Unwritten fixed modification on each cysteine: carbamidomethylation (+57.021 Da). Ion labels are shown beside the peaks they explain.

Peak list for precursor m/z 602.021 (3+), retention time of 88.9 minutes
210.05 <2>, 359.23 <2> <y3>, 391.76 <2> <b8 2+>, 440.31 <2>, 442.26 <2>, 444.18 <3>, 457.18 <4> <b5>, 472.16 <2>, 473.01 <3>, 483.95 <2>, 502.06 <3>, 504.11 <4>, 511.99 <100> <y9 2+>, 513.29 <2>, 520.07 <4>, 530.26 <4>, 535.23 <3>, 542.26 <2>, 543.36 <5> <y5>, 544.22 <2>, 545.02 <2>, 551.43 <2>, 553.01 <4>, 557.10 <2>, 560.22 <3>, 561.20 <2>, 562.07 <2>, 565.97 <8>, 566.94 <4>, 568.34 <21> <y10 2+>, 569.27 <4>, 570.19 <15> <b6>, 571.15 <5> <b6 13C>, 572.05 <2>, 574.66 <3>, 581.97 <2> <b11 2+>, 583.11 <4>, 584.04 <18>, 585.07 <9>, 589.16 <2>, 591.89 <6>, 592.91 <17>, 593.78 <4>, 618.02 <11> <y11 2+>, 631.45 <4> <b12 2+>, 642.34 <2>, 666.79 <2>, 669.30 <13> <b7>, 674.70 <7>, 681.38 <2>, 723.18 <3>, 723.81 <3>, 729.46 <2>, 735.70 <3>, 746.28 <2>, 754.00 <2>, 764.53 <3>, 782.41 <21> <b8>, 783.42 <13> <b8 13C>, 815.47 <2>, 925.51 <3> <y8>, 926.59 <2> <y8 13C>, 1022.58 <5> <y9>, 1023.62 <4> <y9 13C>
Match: GAQEAIVIPPWVALAIR (very high, 99%)
Modified residues: none | Cleavages seen: 8 of 16 | Observed mass: 1803.041 Da

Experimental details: Cleavage enzyme: trypsin. Fragmentation used: CID. Low-resolution MS/MS; allow 0.5 m/z on fragment masses.